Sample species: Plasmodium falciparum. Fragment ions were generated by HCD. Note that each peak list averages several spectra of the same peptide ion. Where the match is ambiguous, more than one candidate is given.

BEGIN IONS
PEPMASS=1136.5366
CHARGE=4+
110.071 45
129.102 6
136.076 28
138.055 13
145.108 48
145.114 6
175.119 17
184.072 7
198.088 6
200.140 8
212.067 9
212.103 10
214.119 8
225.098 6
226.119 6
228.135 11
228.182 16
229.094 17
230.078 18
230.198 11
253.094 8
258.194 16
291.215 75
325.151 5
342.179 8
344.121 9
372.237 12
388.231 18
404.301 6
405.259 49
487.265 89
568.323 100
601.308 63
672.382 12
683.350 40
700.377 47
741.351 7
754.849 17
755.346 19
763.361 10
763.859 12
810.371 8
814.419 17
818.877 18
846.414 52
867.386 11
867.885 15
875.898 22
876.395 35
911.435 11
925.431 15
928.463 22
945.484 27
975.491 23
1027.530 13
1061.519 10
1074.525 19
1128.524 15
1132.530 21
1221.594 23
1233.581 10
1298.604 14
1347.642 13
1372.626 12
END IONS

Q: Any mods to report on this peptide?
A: Yes. What should be reported: an iTRAQ 4-plex tag on the N-terminus, an iTRAQ 4-plex tag on K23 and an iTRAQ 4-plex tag on K35.

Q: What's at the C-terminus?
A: It is lysine (K).

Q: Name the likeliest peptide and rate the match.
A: [+144.1021]-INDNVNNVNDDHQNVVENTEGDK[+144.1021]DNNLFEVYDYNK[+144.1021], 99%

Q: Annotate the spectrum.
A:
mz,ion
291.215,y1
405.259,y2
568.323,y3
683.350,y4
342.179,y4^2
846.414,y5
945.484,y6
1074.525,y7
1221.594,y8
975.491,y13^2
1061.519,y15^2
1233.581,y18^2
1347.642,y20^2
258.194,b1
372.237,b2
487.265,b3
601.308,b4
700.377,b5
814.419,b6
928.463,b7
1027.530,b8
754.849,b12^2
818.877,b13^2
875.898,b14^2
925.431,b15^2
388.231,y2-17
911.435,b7-17
810.371,b13-17^2
867.386,b14-17^2
230.198,a1
672.382,a5
200.140,internal-NL-28
214.119,internal-NV
225.098,internal-DH-28
228.135,internal-NL
229.094,internal-NN
230.078,internal-ND
253.094,internal-DH
344.121,internal-NDN
110.071,imm H
136.076,imm Y
145.108,tag ion
755.346,b12^2 13C
867.885,b14-17^2 13C
876.395,b14^2 13C

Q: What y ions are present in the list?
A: y1, y2, y3, y4, y5, y6, y7, y8, y13, y15, y18 and y20.